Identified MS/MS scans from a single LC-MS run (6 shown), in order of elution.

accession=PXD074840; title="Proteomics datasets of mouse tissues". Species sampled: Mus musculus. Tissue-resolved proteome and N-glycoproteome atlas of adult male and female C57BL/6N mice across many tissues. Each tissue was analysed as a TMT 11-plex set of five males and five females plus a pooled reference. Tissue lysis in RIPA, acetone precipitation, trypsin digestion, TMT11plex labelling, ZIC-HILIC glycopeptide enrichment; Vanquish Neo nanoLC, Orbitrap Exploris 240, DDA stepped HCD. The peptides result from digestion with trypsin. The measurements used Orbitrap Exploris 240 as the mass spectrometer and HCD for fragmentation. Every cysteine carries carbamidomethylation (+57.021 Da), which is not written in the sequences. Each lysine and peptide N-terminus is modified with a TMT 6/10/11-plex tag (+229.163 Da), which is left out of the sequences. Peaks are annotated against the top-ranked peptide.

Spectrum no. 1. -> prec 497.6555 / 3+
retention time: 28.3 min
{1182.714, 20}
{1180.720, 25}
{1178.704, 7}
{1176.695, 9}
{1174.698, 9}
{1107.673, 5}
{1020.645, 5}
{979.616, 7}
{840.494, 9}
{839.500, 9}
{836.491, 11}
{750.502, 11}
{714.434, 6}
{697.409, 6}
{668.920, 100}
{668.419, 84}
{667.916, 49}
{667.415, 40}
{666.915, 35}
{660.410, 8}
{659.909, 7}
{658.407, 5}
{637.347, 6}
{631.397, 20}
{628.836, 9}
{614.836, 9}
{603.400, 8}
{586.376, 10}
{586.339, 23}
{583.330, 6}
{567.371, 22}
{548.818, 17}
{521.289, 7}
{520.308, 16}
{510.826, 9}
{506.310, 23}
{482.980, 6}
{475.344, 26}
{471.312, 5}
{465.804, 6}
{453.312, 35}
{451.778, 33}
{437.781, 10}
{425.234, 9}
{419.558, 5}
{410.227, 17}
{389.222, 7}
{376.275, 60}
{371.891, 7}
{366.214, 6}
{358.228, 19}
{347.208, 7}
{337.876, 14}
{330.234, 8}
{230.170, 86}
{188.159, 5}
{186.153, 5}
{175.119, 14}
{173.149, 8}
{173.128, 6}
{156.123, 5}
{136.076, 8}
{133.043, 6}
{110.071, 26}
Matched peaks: y1 at 376.275; y4^2 at 453.312; y5 at 1020.645; y5^2 at 510.826; y6^2 at 567.371; b1 at 358.228; b2 at 471.312; b3 at 586.339; a1 at 330.234; intact tag at 230.170
Leading candidate: QLDTAKK (firm)

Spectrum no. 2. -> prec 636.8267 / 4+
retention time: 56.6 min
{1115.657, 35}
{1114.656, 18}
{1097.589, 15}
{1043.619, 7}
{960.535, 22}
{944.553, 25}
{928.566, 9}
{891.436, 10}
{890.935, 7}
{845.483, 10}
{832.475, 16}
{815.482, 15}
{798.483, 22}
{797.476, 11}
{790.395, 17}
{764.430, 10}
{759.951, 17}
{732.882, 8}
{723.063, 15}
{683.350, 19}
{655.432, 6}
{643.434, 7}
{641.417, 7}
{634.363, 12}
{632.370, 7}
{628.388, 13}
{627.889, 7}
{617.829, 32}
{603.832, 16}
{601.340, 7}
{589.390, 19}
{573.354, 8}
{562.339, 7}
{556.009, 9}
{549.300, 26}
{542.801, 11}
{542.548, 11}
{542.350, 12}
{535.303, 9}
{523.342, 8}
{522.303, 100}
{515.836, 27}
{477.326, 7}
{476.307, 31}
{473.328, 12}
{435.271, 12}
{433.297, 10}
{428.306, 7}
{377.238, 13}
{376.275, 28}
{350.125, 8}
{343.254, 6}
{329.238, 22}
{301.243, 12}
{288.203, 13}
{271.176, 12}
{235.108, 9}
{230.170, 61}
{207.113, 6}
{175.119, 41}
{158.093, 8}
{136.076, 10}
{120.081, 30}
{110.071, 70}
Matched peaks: y1 at 175.119; y2 at 288.203; y3 at 435.271; y4 at 522.303; y6 at 764.430; b1 at 377.238; b2 at 476.307; b3 at 589.390; b5 at 832.475; b7 at 960.535; b8 at 1097.589; b8^2 at 549.300; b9^2 at 617.829; b10^2 at 683.350; b11^2 at 732.882; b12^2 at 790.395; b14^2 at 890.935; y1-NH3 at 158.093; y2-NH3 at 271.176; int(SF-CO) at 207.113; int(SF) at 235.108; Imm-H at 110.071; Imm-F at 120.081; intact tag at 230.170; b14^2+i at 891.436
Leading candidate: FVLQDGAHHMVDSNEISFIR (firm)

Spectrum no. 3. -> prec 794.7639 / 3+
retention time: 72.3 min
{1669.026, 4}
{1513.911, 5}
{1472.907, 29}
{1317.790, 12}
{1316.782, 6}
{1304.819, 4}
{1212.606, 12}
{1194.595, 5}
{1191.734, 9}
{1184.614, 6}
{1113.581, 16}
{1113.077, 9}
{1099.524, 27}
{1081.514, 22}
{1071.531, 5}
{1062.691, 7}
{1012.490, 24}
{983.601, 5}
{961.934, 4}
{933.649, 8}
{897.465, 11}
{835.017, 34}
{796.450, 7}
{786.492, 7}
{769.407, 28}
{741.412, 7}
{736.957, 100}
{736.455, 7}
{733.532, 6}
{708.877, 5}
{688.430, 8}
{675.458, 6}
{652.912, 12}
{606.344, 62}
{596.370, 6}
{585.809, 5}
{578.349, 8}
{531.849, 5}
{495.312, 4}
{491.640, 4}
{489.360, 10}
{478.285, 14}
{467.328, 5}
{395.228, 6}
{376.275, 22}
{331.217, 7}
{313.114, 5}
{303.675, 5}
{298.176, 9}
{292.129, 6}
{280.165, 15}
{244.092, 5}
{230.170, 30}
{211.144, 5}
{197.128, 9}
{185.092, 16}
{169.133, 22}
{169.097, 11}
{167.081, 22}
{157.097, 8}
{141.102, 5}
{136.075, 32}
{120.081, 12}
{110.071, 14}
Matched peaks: y1 at 376.275; y2 at 489.360; y4 at 675.458; b8^2 at 585.809; b10^2 at 708.877; b5-NH3 at 796.450; a1 at 331.217; Imm-F at 120.081; intact tag at 230.170
Leading candidate: ELNARPMEVFMCSVLK (good)
Likely interfering peptide: TFQYQDSLPSLPVPALEESLKK (4+), giving b2 at 478.285; b3 at 606.344; y2 at 733.532; b4 at 769.407; b5 at 897.465; y4 at 933.649; b6 at 1012.490; y5 at 1062.691; b7 at 1099.524; y6 at 1191.734; b8 at 1212.606; y7 at 1304.819; y9 at 1472.907; y11 at 1669.026

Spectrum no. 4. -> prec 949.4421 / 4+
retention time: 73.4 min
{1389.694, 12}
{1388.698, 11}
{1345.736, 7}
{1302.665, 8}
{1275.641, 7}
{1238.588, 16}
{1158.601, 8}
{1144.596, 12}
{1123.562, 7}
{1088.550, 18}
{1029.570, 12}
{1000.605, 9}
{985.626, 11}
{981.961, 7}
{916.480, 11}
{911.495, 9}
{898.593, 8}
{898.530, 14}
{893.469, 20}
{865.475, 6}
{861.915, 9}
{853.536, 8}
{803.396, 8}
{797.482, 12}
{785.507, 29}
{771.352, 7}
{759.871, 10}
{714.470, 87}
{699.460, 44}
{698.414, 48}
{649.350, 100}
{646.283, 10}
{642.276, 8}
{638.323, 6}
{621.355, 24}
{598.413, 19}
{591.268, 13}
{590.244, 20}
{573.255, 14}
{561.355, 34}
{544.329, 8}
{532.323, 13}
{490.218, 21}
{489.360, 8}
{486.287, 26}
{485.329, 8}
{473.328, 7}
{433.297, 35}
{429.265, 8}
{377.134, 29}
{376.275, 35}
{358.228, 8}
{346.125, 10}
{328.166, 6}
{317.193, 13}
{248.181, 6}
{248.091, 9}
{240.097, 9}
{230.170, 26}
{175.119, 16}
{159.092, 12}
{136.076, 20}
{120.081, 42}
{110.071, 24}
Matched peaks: y1 at 376.275; y2 at 433.297; y3 at 561.355; y4 at 698.414; y5 at 797.482; y6 at 898.530; y7 at 1029.570; y8 at 1144.596; y9 at 1275.641; y9^2 at 638.323; y11^2 at 759.871; y13^2 at 861.915; b1 at 358.228; b2 at 429.265; b3 at 486.287; b4 at 649.350; b6 at 893.469; b8 at 1123.562; b9 at 1238.588; y3-NH3 at 544.329; y15-NH3^2 at 981.961; a4 at 621.355; a6 at 865.475; int(TED) at 346.125; int(PFTED) at 590.244; Imm-H at 110.071; Imm-F at 120.081; Imm-Y at 136.076; Imm-W at 159.092; intact tag at 230.170
Leading candidate: QAGYPFTEDMNGFQQEGFGWMDMTVHQGK (firm)

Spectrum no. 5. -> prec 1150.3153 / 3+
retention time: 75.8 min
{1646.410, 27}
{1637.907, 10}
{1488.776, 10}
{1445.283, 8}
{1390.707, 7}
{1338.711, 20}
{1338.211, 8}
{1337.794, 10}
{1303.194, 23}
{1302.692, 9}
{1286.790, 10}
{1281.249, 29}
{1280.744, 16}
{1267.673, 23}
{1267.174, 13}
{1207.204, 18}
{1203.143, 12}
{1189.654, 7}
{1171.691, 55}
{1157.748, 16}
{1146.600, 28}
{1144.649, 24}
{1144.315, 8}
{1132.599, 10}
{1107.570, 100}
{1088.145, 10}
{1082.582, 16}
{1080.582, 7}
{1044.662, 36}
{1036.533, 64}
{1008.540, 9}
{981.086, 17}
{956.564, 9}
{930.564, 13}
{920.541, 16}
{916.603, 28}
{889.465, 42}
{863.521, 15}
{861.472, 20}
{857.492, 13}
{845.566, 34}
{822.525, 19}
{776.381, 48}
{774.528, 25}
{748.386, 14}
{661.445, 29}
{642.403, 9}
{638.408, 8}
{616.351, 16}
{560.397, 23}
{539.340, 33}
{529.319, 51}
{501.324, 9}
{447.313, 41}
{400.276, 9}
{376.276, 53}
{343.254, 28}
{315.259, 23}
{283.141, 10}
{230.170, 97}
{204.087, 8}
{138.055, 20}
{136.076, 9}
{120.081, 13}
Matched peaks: y1 at 376.276; y2 at 447.313; y3 at 560.397; y4 at 661.445; y5 at 774.528; y6 at 845.566; y7 at 916.603; y8 at 1044.662; y9 at 1157.748; y10 at 1286.790; y11^2 at 822.525; y13^2 at 930.564; y14^2 at 981.086; y18^2 at 1171.691; y19^2 at 1207.204; y20^2 at 1280.744; b1 at 343.254; b2 at 400.276; b3 at 529.319; b4 at 616.351; b5 at 776.381; b6 at 889.465; b7 at 1036.533; b8 at 1107.570; b12 at 1488.776; b17^2 at 1146.600; b18^2 at 1203.143; b19^2 at 1267.174; b20^2 at 1302.692; b21^2 at 1338.211; b23^2 at 1445.283; a1 at 315.259; a3 at 501.324; a5 at 748.386; a6 at 861.472; a7 at 1008.540; parent-H2O^3 at 1144.315; parent-NH3^3 at 1144.649; int(PAN) at 283.141; Imm-F at 120.081; intact tag at 230.170; b19^2+i at 1267.673; y20^2+i at 1281.249; b20^2+i at 1303.194; b21^2+i at 1338.711
Leading candidate: LGESCIFAPANVTSEKEIQAALTLAK (firm)

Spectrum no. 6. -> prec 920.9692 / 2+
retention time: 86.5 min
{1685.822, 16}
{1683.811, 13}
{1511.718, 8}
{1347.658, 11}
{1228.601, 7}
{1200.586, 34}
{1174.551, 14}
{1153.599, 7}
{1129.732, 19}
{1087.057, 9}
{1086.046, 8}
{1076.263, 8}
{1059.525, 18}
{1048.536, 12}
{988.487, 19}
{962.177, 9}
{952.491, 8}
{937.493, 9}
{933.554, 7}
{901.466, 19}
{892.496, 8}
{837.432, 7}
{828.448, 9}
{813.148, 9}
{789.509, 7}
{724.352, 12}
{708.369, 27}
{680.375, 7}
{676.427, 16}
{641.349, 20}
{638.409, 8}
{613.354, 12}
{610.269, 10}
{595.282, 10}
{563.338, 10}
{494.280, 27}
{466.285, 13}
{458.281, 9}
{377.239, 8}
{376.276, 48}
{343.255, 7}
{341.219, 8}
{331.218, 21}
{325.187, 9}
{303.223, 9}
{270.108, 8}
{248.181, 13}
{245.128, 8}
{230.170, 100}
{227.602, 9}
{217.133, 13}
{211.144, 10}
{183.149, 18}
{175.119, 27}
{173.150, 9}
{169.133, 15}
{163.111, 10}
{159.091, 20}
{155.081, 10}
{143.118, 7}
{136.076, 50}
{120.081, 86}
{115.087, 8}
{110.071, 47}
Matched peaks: y1 at 175.119; y10 at 1200.586; y11 at 1347.658; b1 at 331.218; b2 at 494.280; b3 at 641.349; b5 at 901.466; b6 at 1048.536; a1 at 303.223; a2 at 466.285; a3 at 613.354; int(PYFMA) at 610.269; Imm-F at 120.081; Imm-Y at 136.076; intact tag at 230.170
Leading candidate: TYFPYFMAMLTAR (firm)